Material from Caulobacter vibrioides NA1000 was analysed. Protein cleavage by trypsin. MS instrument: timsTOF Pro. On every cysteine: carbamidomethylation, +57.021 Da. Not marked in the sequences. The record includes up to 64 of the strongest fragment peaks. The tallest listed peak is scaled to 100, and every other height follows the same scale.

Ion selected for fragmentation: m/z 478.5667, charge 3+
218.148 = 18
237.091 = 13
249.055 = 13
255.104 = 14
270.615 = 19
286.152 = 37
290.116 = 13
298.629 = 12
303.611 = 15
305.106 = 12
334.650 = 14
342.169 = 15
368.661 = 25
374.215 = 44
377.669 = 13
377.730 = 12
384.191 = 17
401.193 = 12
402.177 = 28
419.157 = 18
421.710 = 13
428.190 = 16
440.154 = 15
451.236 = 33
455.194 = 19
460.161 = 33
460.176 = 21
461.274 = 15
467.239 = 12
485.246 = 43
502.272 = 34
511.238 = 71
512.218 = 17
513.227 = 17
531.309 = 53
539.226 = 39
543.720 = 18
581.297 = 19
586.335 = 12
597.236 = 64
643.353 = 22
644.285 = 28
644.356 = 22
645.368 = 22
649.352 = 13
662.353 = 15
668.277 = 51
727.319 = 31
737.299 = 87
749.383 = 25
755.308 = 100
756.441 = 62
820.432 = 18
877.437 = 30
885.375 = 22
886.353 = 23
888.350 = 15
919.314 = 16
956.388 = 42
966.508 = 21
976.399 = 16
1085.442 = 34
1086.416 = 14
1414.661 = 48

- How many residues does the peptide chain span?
  14 residues long.

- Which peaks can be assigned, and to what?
  218.148 is y2, 255.104 is b3-H2O, 270.615 is b5-NH3^2, 290.116 is internal-ASM, 298.629 is b6-H2O^2, 377.669 is b8-H2O^2, 402.177 is b4-H2O, 419.157 is internal-SMAE, 531.309 is y5, 539.226 is b5-H2O, 543.720 is b11-NH3^2, 581.297 is y11^2, 597.236 is b6-NH3, 644.285 is b13^2, 662.353 is y6, 668.277 is b7-NH3, 749.383 is y7, 755.308 is b8-NH3, 820.432 is y8, 877.437 is y9, 885.375 is b9-H2O, 886.353 is b9-NH3, 956.388 is b10-H2O, 1085.442 is b11-H2O, 1086.416 is b11-NH3

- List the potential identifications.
  QSGFHGASMAEIAK
Confidence: 0.99

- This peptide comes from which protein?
  Transcriptional regulator TipR (tipR, A0A0H3C6G9), residues 35 to 48.